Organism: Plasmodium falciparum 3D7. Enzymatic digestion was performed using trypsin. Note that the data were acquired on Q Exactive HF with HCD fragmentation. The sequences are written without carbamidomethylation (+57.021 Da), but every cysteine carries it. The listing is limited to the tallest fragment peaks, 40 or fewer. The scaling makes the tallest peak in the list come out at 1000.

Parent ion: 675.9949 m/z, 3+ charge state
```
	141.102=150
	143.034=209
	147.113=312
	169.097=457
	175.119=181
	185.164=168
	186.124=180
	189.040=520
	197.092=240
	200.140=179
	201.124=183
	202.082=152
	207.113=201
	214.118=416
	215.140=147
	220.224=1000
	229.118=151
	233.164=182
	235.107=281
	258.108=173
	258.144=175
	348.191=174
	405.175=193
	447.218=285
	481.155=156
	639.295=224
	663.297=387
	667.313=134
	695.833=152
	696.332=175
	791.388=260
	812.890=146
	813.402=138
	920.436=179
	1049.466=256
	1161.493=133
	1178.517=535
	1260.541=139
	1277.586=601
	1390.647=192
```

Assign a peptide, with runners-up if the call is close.
VNSTSFIVEEEKSEGNEK
Estimated probability: 99%
Competing matches: none close

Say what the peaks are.
  147.113 y1
  447.218 y4
  663.297 y6
  791.388 y7
  920.436 y8
  1049.466 y9
  1178.517 y10
  1277.586 y11
  639.295 y11(2+)
  1390.647 y12
  695.833 y12(2+)
  812.890 y14(2+)
  214.118 b2
  258.144 y2-18
  1161.493 y10-17
  1260.541 y11-17
  197.092 b2-17
  186.124 a2
  201.124 internal VE-28
  202.082 internal NS
  207.113 internal SF-28
  229.118 internal VE
  235.107 internal SF
  348.191 internal SFI
  696.332 y12(2+)+i

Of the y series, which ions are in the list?
y1, y4, y6, y7, y8, y9, y10, y11, y12 and y14.